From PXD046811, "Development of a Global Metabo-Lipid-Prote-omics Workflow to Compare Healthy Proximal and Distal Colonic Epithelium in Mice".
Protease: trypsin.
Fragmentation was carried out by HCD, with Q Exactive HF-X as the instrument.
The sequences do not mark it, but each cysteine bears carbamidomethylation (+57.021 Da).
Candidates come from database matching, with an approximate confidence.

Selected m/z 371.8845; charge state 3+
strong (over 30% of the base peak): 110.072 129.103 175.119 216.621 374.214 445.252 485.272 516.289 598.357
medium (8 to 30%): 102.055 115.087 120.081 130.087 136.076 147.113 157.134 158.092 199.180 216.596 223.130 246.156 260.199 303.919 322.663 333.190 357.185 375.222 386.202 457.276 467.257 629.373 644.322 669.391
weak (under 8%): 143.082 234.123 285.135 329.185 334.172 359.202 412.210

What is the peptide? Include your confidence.
KAEGVLAAQAR, almost certain

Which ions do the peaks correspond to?
| m/z | ion |
|---|---|
| 102.055 | imm E |
| 115.087 | int. AA-CO |
| 143.082 | int. AA |
| 158.092 | y(1)-NH3 |
| 175.119 | y(1) |
| 223.130 | y(4)^2 |
| 246.156 | y(2) |
| 329.185 | b(3) |
| 357.185 | y(3)-NH3 |
| 374.214 | y(3) |
| 386.202 | b(4) |
| 445.252 | y(4) |
| 457.276 | a(5) |
| 467.257 | b(5)-H2O |
| 485.272 | b(5) |
| 516.289 | y(5) |
| 598.357 | b(6) |
| 629.373 | y(6) |
| 669.391 | b(7) |

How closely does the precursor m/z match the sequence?
The m/z should be 371.8840 in theory, so the error is +1.3 ppm.

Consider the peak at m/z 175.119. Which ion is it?
The annotation at m/z 175.119 is y(1), which stands for the last residue (R), charge 1+.

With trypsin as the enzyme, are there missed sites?
n = 1; after K1.

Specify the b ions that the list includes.
b3, b4, b5, b6 and b7.